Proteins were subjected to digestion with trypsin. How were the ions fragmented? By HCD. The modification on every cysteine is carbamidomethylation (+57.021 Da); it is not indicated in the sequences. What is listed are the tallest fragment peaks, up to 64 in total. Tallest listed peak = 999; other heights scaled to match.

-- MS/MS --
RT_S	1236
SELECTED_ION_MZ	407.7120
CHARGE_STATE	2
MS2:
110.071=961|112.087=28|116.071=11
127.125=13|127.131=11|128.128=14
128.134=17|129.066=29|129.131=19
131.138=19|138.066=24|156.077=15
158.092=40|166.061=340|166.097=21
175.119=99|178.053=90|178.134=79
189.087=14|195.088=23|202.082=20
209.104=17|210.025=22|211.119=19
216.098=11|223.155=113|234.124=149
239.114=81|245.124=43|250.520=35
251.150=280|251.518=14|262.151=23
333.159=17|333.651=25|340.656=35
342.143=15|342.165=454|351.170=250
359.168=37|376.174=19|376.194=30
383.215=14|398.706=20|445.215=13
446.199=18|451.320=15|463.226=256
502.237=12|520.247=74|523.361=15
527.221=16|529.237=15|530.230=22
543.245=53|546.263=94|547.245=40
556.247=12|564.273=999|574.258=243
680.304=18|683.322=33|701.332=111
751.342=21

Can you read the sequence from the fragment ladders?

Precursor (2+) at m/z 407.7120: neutral mass 813.409 Da.

y-ion series, C-terminus onward, starting at 19.018 (water plus a proton):
y1 175.119: +156.101 = R
y2 262.151: +87.032 = S
y3 376.194: +114.043 = N
y4 463.226: +87.032 = S
y5 564.273: +101.047 = T
y6 701.332: +137.059 = H
End of the y ladder to MH+: 113.08 = L/I

Answer: the peptide is IHTSNSR, with calculated mass 813.409 Da. These steps cannot tell L from I.

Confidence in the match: 99%
Peak annotations: {"y5": 564.273, "Imm-H": 110.071, "y6-H2O 2+": 342.165, "b2": 251.150, "y4": 463.226, "y6 2+": 351.170, "a2": 223.155, "y6": 701.332, "y1": 175.119, "y5-H2O": 546.263, "internal-HT": 239.114, "y2-NH3": 245.124, "y1-NH3": 158.092, "y5-NH3": 547.245, "y3-NH3": 359.168, "y6-H2O": 683.322, "y3": 376.194, "Imm-R-NH3": 112.087, "y2": 262.151, "internal-SN": 202.082, "p-H2O 2+": 398.706, "internal-HT-CO": 211.119, "y4-NH3": 446.199, "internal-TS": 189.087, "y4-H2O": 445.215}